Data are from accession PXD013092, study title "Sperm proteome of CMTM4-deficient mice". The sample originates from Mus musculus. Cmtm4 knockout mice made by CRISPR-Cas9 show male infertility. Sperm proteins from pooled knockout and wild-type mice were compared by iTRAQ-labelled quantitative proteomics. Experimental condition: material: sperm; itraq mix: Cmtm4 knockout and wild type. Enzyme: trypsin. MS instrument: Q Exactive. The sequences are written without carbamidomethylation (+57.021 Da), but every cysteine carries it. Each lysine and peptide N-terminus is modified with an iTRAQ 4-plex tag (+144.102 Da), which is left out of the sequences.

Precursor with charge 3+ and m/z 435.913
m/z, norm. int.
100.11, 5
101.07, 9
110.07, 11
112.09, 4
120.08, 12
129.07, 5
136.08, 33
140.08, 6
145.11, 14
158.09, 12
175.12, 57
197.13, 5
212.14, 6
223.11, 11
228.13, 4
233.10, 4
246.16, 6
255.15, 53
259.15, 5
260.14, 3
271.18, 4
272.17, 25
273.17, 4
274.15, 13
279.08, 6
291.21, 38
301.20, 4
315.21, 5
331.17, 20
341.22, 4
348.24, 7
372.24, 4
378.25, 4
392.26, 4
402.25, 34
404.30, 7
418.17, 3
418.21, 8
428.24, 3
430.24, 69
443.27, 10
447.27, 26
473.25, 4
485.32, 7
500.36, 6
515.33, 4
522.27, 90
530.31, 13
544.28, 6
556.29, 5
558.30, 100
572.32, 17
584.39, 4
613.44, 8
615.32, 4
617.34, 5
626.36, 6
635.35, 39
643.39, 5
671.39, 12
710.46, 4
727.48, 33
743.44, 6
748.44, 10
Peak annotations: [(558.30, "b4"), (522.27, "y4"), (430.24, "b3"), (175.12, "y1"), (255.15, "y2-NH3"), (635.35, "y5"), (402.25, "a3"), (136.08, "immonium Y"), (272.17, "y2"), (331.17, "b2"), (145.11, "whole tag"), (274.15, "b1"), (530.31, "a4"), (158.09, "y1-NH3"), (671.39, "b5"), (748.44, "y6"), (101.07, "immonium Q"), (418.21, "y3-NH3"), (246.16, "a1"), (617.34, "y5-H2O"), (643.39, "a5"), (341.22, "int(VQI)"), (112.09, "immonium R-NH3"), (228.13, "int(VQ)")]
Putative IDs: {"EGVQILSYPR": "secure, 99%"}
Formula: C56[13C]3H96N15[15N]O17 | Calculated mass: 1304.7210 Da | Intensity explained: 67% | Bond coverage: 8 of 9 | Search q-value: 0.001 | Order not fixed by the main ion series: S7-Y8